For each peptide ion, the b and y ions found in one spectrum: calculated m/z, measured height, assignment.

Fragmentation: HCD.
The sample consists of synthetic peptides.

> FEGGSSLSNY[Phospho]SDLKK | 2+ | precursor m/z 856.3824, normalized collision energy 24
147.113	3	y1
275.208	3	y2
277.118	13	b2
388.292	5	y3
478.193	5	b5
565.225	4	b6
590.351	6	y5
661.305	10	y11^2
678.309	5	b7
689.816	5	y12^2
718.327	100	y13^2
782.848	5	y14^2
947.423	12	y7
1034.455	51	y8
1147.539	15	y9
1234.572	21	y10
1324.473	6	b12
1435.646	16	y13
1437.557	5	b13

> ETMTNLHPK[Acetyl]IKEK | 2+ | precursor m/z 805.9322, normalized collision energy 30
147.113	7	y1
231.098	6	b2
276.155	11	y2
404.250	12	y3
517.334	7	y4
625.367	12	y10^2
668.358	9	b11^2
690.313	8	b6
690.887	20	y11^2
732.879	24	b12^2
784.493	100	y6
827.372	26	b7
921.552	40	y7
1148.679	12	y9
1207.614	11	b10

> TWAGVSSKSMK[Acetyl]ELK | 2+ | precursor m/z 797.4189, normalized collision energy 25
147.113	24	y1
260.197	25	y2
288.134	59	b2
359.171	21	b3
389.239	7	y3
409.214	5	b8^2
416.193	16	b4
515.261	8	b5
540.292	6	y9^2
618.337	35	y11^2
653.855	95	y12^2
746.895	10	y13^2
992.544	19	y8
1079.577	100	y9
1178.645	10	y10
1235.666	50	y11
1306.703	79	y12
1334.641	20	b12
1447.725	19	b13

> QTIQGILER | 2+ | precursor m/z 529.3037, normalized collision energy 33
175.119	23	y1
230.114	14	b2
304.162	13	y2
343.198	7	b3
358.208	2	y6^2
414.751	1	y7^2
417.246	32	y3
530.330	12	y4
587.351	100	y5
715.410	77	y6
828.494	54	y7
883.488	1	b8
929.541	12	y8

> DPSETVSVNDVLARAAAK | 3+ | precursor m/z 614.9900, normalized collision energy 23
213.087	19	b2
300.119	15	b3
429.162	15	b4
514.796	4	y10^2
530.209	11	b5
564.330	7	y11^2
607.846	59	y12^2
629.278	7	b6
657.380	44	y13^2
707.904	100	y14^2
772.426	37	y15^2
815.942	67	y16^2

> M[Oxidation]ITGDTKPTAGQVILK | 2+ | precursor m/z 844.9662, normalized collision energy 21
147.113	19	y1
260.197	29	y2
261.127	26	b2
362.174	16	b3
373.281	13	y3
534.223	45	b5
609.295	23	b12^2
635.271	23	b6
658.829	42	b13^2
714.906	39	y14^2
728.466	10	y7
763.365	35	b7
926.567	100	y9
1155.710	48	y11
1316.651	16	b13
1428.806	13	y14
1429.736	29	b14

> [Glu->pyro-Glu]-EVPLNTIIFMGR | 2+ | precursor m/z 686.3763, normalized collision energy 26
175.119	7	y1
232.140	14	y2
308.160	18	b3
363.181	14	y3
510.249	37	y4
581.326	100	y10^2
623.333	47	y5
636.335	14	b6
736.417	26	y6
837.465	29	y7
951.508	32	y8
1064.592	8	y9

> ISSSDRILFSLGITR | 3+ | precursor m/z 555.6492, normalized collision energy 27
175.119	1	y1
201.123	11	b2
276.167	1	y2
280.182	1	y5^2
380.203	2	b7^2
389.251	2	y3
436.745	2	b8^2
446.272	22	y4
553.796	1	b10^2
559.356	5	y5
588.367	2	y10^2
645.880	2	y11^2
646.315	1	b6
646.388	12	y6
689.396	7	y12^2
732.912	70	y13^2
759.400	6	b7
776.428	100	y14^2
793.457	9	y7
872.484	4	b8
1019.552	2	b9
1106.584	3	b10